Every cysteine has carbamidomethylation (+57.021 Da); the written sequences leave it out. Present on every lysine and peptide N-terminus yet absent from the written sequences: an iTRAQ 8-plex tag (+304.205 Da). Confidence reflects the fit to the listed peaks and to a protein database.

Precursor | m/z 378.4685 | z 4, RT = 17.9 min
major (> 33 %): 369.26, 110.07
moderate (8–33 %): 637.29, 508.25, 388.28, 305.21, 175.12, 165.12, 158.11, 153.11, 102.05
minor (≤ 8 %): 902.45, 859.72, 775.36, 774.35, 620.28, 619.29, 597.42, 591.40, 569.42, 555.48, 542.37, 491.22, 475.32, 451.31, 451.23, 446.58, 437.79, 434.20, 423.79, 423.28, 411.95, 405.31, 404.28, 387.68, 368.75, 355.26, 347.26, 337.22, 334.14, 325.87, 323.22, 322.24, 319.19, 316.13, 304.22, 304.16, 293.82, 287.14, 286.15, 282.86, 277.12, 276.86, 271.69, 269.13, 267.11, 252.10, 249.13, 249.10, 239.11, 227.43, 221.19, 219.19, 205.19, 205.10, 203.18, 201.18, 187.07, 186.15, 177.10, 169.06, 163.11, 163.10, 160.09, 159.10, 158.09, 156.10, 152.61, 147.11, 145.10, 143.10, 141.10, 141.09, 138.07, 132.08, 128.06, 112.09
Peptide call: KHEGFER
Conf.: almost certain
Mods: only the fixed ones; Elemental formula: C53[13C]14H107N19[15N]2O18; Precursor error: -4.3 ppm; Bonds covered: 6 of 6; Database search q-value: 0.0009
Peaks accounted for: y1 = 175.12, y2 = 304.16, y3 = 451.23, y4 = 508.25, y5 = 637.29, y6 = 774.35, y6 2+ = 387.68, b1 2+ = 369.26, b2 2+ = 437.79, y1-NH3 = 158.09, y2-H2O = 286.15, y2-NH3 = 287.14, y3-NH3 = 434.20, y4-NH3 = 491.22, y5-H2O = 619.29, internal EG-H2O = 169.06, internal GF-CO = 177.10, internal EG = 187.07, internal GF = 205.10, internal HE-CO = 239.11, internal HE-H2O = 249.10, internal FE-CO = 249.13, internal HE = 267.11, internal FE = 277.12, internal EGF-H2O = 316.13, internal EGF = 334.14, E immonium = 102.05, H immonium = 110.07, R-NH3 immonium = 112.09

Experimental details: The sample was sourced from Capra hircus. The digestion used trypsin. Note that the instrument was Q Exactive HF.